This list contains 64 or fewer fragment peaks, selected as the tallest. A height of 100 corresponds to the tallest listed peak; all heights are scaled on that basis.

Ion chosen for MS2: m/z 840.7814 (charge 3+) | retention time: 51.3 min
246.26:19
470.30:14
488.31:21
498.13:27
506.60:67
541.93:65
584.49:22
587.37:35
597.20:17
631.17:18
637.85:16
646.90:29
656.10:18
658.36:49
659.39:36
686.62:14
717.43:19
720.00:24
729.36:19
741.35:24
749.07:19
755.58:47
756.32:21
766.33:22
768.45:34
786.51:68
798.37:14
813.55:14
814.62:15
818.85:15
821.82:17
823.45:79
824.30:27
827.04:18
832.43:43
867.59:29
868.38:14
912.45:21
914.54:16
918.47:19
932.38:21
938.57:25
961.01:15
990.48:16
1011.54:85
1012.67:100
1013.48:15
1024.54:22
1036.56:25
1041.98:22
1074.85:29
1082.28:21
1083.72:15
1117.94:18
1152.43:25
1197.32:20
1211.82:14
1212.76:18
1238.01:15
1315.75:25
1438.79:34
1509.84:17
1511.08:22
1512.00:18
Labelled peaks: 246.26 y2 | 506.60 y10²⁺ | 541.93 y11²⁺ | 584.49 b5 | 587.37 y5 | 658.36 y6 | 720.00 b13²⁺ | 729.36 y7 | 755.58 b14²⁺ | 768.45 b7 | 786.51 y8 | 914.54 y9 | 932.38 b18²⁺ | 938.57 a9 | 1011.54 y10 | 1024.54 b20²⁺ | 1438.79 b13 | 1509.84 b14
Possible identities:
#1 VFTVHALPTETLEAPQGAANVQAR [0.99]
PTMs: none
Molecular formula: C111H178N32O35
Precursor error: +3.6 ppm
Share of listed intensity explained: 39%
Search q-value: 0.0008
Precursor neutral mass: 2519.322 Da
Order not fixed by the main ion series: V1-H5, A6-L7, P8-E13, V21-Q22, A23-R24

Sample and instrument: Taxonomy: Cutibacterium granulosum DSM 20700. Proteolytic enzyme: trypsin. The mass spectrometer used was Orbitrap Fusion Lumos, with CID as the fragmentation method. Expect fragment mass errors of up to 0.5 m/z.